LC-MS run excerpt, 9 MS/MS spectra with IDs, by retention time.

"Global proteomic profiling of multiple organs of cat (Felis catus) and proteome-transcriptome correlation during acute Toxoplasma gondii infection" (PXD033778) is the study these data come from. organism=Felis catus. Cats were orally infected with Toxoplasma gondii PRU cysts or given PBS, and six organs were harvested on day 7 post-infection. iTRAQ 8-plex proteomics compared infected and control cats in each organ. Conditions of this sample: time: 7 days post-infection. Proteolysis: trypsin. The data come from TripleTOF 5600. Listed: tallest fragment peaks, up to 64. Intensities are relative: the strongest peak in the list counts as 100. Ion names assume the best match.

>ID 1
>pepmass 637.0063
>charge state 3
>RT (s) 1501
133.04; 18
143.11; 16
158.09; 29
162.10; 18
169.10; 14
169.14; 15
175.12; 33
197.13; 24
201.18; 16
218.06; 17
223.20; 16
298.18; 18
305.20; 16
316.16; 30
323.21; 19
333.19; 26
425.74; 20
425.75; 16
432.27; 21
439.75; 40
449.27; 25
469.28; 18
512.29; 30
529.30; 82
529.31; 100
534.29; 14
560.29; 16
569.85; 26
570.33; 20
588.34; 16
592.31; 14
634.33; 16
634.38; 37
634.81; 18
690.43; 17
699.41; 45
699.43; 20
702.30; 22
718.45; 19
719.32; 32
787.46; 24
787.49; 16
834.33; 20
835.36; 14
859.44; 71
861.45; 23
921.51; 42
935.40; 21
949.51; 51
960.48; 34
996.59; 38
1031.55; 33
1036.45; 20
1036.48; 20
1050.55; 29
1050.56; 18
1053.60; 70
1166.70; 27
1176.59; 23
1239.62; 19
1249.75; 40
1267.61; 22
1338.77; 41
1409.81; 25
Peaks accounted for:
ion	m/z
y1	175.12
y3	333.19
y5	529.31
y7	699.41
y8	859.44
y9	960.48
b4	718.45
b5++	439.75
b6	949.51
b7	1050.56
b9	1267.61
y1-NH3	158.09
y3-NH3	316.16
y5-NH3	512.29
b3-NH3	588.34
b5-NH3	861.45
a9	1239.62
internal PVT	298.18
immonium C(cam)	133.04
Best candidate: (itraq8)-RGSLC(cam)ATC(cam)GLPVTGR (very high)
Protein match: Solute carrier family 5 member 2 (SLC5A2, A0ABI7Y3G9)
Order not fixed by the main ion series: R1-L4, P11-V12, T13-G14

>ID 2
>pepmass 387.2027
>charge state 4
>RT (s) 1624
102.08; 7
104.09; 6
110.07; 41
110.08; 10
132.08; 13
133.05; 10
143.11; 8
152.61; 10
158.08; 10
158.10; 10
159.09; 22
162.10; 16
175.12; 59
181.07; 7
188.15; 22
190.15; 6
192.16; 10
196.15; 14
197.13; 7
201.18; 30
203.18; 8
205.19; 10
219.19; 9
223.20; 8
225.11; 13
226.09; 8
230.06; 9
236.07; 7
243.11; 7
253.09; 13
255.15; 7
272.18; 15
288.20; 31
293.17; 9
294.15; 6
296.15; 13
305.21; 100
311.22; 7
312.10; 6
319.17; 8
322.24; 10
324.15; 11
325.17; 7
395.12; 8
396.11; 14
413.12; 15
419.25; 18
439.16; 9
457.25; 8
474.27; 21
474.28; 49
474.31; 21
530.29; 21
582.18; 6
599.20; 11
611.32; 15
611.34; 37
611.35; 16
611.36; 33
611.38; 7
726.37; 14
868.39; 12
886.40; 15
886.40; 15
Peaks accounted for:
ion	m/z
y1	175.12
y2	288.20
y3	474.28
y4	611.34
y5	726.37
y6	886.40
b1	419.25
y1-NH3	158.10
y3-NH3	457.25
y6-H2O	868.39
b2-NH3	530.29
internal C(cam)DH	413.12
immonium H	110.07
immonium W	159.09
intact tag	305.21
Best candidate: (itraq8)-NQLC(cam)DHWIR (very high)
Order not fixed by the main ion series: Q2-L3

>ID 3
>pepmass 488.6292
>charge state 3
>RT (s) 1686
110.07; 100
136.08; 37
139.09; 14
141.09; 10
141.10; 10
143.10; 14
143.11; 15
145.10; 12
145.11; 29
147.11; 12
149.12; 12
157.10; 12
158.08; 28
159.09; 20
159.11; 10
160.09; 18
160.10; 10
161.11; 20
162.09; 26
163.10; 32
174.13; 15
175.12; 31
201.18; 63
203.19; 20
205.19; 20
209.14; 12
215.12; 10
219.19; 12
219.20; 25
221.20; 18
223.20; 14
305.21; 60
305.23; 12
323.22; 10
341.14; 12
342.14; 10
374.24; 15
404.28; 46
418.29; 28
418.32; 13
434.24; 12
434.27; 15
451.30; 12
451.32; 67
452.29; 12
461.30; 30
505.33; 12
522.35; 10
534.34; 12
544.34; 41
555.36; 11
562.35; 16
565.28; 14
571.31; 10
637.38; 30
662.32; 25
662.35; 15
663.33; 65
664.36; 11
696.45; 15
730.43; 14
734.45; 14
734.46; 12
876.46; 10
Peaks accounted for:
ion	m/z
y1	451.32
y3	734.45
b1	404.28
b2	461.30
b3	562.35
b3-H2O	544.34
immonium W	159.09
intact tag	305.21
Best candidate: (itraq8)-VGTPAPWK(itraq8) (high)
Protein match: Treacle protein domain-containing protein (TCOF1, A0ABI7YJ15)
Order not fixed by the main ion series: P4-A5, P6-W7

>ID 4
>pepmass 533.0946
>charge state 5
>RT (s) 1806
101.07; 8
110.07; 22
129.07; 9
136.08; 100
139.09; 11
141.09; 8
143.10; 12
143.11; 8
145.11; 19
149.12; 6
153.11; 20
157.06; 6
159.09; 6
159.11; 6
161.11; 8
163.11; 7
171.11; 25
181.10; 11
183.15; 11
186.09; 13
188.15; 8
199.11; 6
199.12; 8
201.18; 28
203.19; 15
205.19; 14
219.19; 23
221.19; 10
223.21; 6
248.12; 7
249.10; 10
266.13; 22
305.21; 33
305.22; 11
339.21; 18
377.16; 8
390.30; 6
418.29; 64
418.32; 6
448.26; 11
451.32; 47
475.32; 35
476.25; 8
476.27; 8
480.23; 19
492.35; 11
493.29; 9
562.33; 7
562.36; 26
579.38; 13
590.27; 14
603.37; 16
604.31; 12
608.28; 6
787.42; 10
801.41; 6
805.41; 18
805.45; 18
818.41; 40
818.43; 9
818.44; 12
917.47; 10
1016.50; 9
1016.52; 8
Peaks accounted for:
ion	m/z
y1	451.32
y2	579.38
b1	418.29
b2	475.32
b3	603.37
b5	805.45
y2-NH3	562.36
b5-H2O	787.42
a1	390.30
immonium H	110.07
immonium Y	136.08
intact tag	305.21
Best candidate: (itraq8)-LGQSDPTPLQHQVDVYQK(itraq8) (high)
Protein match: Transketolase (TKT, A0ABI7YVR3)
Order not fixed by the main ion series: S4-D5, P6-Y16

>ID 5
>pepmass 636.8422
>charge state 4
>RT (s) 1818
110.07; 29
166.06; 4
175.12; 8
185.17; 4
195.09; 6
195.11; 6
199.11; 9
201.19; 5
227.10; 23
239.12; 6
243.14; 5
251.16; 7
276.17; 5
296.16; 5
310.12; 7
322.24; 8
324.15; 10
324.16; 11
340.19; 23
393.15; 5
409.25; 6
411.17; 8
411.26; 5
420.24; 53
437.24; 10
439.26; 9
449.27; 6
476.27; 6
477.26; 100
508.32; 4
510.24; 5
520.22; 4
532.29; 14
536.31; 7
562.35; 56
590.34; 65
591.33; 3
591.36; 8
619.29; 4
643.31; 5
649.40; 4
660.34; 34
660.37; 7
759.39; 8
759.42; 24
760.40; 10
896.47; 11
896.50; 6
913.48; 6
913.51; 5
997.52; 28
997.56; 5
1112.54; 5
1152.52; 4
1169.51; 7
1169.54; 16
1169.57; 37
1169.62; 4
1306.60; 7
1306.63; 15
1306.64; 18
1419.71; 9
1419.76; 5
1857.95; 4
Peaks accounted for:
ion	m/z
y1	175.12
y2	276.17
y4	532.29
y5	660.34
y6	759.42
y7	896.47
y8	997.52
y9	1112.54
y10	1169.57
y11	1306.63
y12	1419.71
y16	1857.95
b1	420.24
b2	477.26
b3	590.34
b6	913.48
y5-NH3	643.31
y10-NH3	1152.52
a2	449.27
a3	562.35
internal HG	195.09
internal PP	195.11
internal PE-CO	199.11
internal PE	227.10
internal TH	239.12
internal PEL	340.19
internal IPPE	437.24
internal PELV	439.26
internal PPELV	536.31
immonium H	110.07
Best candidate: (itraq8)-DGIPPELVLHGDTHVQQQTR (very high)
Protein match: Integrin subunit alpha 2b (ITGA2B, A0ABI7ZM89)
Order not fixed by the main ion series: P5-E6, L7-V8

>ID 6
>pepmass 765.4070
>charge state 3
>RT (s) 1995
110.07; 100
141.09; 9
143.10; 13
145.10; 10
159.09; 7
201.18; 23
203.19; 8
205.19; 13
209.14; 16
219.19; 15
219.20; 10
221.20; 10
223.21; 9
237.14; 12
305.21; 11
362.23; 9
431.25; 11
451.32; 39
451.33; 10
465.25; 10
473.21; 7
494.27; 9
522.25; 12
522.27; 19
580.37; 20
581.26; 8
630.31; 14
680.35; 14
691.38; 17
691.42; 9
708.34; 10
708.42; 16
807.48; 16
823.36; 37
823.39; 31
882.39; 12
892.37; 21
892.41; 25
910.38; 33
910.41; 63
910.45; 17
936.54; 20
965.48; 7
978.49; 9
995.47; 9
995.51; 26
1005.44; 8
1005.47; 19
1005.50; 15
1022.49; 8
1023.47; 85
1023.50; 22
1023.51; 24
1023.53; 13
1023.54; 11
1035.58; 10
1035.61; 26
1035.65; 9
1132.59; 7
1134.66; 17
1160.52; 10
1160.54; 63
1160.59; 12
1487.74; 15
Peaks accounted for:
ion	m/z
y1	451.32
y2	580.37
y3	708.42
y4	807.48
y5	936.54
y6	1035.61
y7	1134.66
b2	522.27
b3	708.34
b4	823.36
b5	910.41
b6	1023.47
b7	1160.54
b8++	630.31
b10	1487.74
y3-NH3	691.38
b5-H2O	892.41
b6-H2O	1005.47
a2	494.27
a3	680.35
internal HV	237.14
immonium H	110.07
immonium W	159.09
intact tag	305.21
Best candidate: (itraq8)-GC(cam)WDSIHVVEVQEK(itraq8) (very high)
Protein match: F-actin-capping protein subunit beta (CAPZB, A0ABI7ZEQ1)
Order not fixed by the main ion series: G1-C2

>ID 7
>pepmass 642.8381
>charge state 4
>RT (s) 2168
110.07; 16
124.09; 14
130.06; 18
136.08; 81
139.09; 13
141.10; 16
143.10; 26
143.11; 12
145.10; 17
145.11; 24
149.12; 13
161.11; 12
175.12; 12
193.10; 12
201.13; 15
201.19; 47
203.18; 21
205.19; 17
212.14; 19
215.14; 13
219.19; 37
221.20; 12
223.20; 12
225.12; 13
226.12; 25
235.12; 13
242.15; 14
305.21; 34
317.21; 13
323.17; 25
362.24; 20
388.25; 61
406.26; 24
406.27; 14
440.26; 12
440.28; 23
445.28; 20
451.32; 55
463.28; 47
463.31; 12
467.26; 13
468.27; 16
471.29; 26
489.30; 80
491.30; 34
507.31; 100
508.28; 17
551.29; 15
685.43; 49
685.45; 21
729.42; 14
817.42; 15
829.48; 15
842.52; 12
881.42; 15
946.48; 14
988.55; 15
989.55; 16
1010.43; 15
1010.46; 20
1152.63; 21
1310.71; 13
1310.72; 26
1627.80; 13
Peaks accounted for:
ion	m/z
y1	451.32
y3	685.43
b1	491.30
b4	881.42
b5	1010.46
b4-CH4SO	817.42
immonium H	110.07
immonium Y	136.08
intact tag	305.21
Best candidate: (itraq8)-WM(ox)QDEIEVGYIQAPHK(itraq8) (high)
Protein match: Protein-arginine deiminase (PADI4, A0ABI8AE55)
Order not fixed by the main ion series: M2-D4, I6-A13, P14-H15

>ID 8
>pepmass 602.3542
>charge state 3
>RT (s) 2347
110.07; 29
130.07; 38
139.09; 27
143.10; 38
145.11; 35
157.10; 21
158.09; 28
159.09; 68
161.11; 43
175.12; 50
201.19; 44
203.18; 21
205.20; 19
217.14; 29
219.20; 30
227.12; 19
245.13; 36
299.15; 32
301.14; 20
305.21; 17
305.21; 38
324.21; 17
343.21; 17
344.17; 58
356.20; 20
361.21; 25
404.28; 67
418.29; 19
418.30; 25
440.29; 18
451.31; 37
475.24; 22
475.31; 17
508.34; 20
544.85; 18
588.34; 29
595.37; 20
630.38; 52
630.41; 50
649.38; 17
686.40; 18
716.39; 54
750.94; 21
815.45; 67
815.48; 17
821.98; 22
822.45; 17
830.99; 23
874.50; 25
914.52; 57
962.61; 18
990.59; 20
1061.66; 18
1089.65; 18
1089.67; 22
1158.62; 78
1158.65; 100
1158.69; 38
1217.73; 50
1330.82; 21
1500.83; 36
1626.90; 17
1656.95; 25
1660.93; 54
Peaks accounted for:
ion	m/z
y1	175.12
y3	475.24
y4	588.34
y5	716.39
y6	815.45
y7	914.52
y9	1158.65
b1	404.28
b3++	324.21
b6	990.59
b7	1089.67
b8	1217.73
b9	1330.82
y1-NH3	158.09
y2-NH3	344.17
b3-NH3	630.38
b5-NH3	874.50
a6	962.61
internal VVQL	440.29
immonium W	159.09
intact tag	305.21
Best candidate: (itraq8)-VSRPFVVQLNWR (very high)
Protein match: Olfactomedin-like domain-containing protein (A0ABI7YQS0)
Order not fixed by the main ion series: S2-R3, P4-F5, N10-W11

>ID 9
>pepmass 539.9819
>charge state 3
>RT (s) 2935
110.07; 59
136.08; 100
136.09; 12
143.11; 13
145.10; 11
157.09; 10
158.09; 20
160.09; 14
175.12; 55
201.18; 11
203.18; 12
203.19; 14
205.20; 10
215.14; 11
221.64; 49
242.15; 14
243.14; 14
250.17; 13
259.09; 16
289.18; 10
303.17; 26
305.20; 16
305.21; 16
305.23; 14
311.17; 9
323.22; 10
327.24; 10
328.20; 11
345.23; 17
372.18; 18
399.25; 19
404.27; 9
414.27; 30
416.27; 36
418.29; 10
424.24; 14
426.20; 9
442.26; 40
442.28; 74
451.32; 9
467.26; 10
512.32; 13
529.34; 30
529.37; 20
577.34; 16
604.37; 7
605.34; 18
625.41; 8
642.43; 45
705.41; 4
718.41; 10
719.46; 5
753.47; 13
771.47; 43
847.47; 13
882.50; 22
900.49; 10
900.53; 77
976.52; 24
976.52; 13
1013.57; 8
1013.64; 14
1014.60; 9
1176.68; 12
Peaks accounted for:
ion	m/z
y1	175.12
y3	345.23
y4	416.27
y5	529.34
y6	642.43
y7	771.47
y8	900.53
y10	1176.68
b1	442.28
b1++	221.64
b2	605.34
b2++	303.17
b3	718.41
b4	847.47
b4++	424.24
b5	976.52
y1-NH3	158.09
y2-NH3++	136.09
y3-NH3	328.20
y5-NH3	512.32
y6-NH3	625.41
y7-H2O	753.47
y8-H2O	882.50
a1	414.27
a2	577.34
internal LAG	242.15
internal EE	259.09
immonium H	110.07
immonium Y	136.08
intact tag	305.21
Best candidate: (itraq8)-HYLEELLAGLR (very high)
Protein match: AP-5 complex subunit beta-1 (AP5B1, A0ABI8ASJ5)
Order not fixed by the main ion series: G9-L10